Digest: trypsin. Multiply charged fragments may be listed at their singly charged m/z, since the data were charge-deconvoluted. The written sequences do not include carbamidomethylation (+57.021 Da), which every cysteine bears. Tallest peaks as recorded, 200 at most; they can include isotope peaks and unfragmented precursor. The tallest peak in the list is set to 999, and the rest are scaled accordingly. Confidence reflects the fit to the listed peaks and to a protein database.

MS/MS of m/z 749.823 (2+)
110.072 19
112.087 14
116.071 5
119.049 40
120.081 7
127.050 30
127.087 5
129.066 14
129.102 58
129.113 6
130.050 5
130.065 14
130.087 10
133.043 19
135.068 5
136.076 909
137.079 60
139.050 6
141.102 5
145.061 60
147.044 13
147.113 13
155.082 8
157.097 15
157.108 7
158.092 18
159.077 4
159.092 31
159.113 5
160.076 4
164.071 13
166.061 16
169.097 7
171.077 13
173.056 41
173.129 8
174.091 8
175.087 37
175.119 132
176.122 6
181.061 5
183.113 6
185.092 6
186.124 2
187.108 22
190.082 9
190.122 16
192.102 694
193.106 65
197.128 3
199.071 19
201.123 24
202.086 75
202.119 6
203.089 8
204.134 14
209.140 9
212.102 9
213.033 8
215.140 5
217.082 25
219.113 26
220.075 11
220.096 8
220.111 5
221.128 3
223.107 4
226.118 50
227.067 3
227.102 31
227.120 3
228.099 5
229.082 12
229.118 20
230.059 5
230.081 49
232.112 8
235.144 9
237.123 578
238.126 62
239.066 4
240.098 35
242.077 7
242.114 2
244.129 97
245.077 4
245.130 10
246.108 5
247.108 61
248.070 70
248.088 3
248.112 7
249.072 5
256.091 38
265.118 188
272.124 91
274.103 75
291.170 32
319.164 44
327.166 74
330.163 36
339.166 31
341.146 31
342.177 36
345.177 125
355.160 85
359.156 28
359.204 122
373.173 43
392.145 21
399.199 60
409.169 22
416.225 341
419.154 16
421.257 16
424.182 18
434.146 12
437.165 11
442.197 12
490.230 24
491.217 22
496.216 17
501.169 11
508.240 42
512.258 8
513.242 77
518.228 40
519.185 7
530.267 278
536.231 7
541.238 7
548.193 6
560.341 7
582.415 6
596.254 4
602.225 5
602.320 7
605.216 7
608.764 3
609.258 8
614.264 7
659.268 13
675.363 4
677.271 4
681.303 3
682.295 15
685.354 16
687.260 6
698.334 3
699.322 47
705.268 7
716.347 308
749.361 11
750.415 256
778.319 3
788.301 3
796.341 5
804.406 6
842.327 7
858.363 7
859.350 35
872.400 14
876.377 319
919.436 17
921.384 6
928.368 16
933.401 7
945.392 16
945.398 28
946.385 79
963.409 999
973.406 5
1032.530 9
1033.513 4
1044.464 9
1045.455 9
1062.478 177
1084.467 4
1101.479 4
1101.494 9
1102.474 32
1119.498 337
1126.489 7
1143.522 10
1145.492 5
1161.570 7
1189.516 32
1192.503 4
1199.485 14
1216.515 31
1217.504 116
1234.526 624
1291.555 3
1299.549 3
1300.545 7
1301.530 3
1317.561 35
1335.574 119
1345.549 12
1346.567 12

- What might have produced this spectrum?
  {"YTN[Deamidated]GVSCWNGPSR": "almost certain"}

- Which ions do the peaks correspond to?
  175.119 y1 +R
359.204 y3 +PS
416.225 y4 +G
530.267 y5 +N
716.347 y6 +W
876.377 y7 +C
963.409 y8 +S
1062.478 y9 +V
1119.498 y10 +G
1234.526 y11 +N[Deamidated]
1335.574 y12 +T
265.118 b2 +YT
437.165 b4 +N[Deamidated]G
536.231 b5 +V
157.108 y1-H2O
158.092 y1-NH3
342.177 y3-NH3
399.199 y4-NH3
512.258 y5-H2O
513.242 y5-NH3
698.334 y6-H2O
699.322 y6-NH3
858.363 y7-H2O
859.350 y7-NH3
945.398 y8-H2O
946.385 y8-NH3
1044.464 y9-H2O
1045.455 y9-NH3
1101.494 y10-H2O
1102.474 y10-NH3
1216.515 y11-H2O
1217.504 y11-NH3
608.764 y11-H2O++
609.258 y11-NH3++
1317.561 y12-H2O
247.108 b2-H2O
419.154 b4-H2O
518.228 b5-H2O
237.123 a2
409.169 a4
508.240 a5
127.087 GP-CO internal
129.102 GV-CO internal
145.061 N[Deamidated]G-CO internal
155.082 GP internal
157.097 GV internal
159.113 VS-CO internal
169.097 VS-H2O internal
173.056 N[Deamidated]G internal
185.092 PS internal
187.108 VS internal
199.071 TN[Deamidated]-H2O internal
217.082 TN[Deamidated] internal
220.075 SC-CO internal
226.118 GVS-H2O internal
230.059 SC-H2O internal
242.114 GPS internal
244.129 GVS internal
248.070 SC internal
256.091 TN[Deamidated]G-H2O internal
272.124 N[Deamidated]GV internal
274.103 TN[Deamidated]G internal
359.156 N[Deamidated]GVS internal
373.173 TN[Deamidated]GV internal
434.146 SCW internal
548.193 SCWN internal
112.087 R-NH3 immonium
129.113 R immonium
133.043 C(cam) immonium
136.076 Y immonium
159.092 W immonium
137.079 Y immonium isotope
176.122 y1 isotope
227.120 GVS-H2O internal isotope
238.126 a2 isotope
245.130 GVS internal isotope
248.112 b2-H2O isotope
249.072 SC internal isotope

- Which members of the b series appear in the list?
  b2, b4 and b5.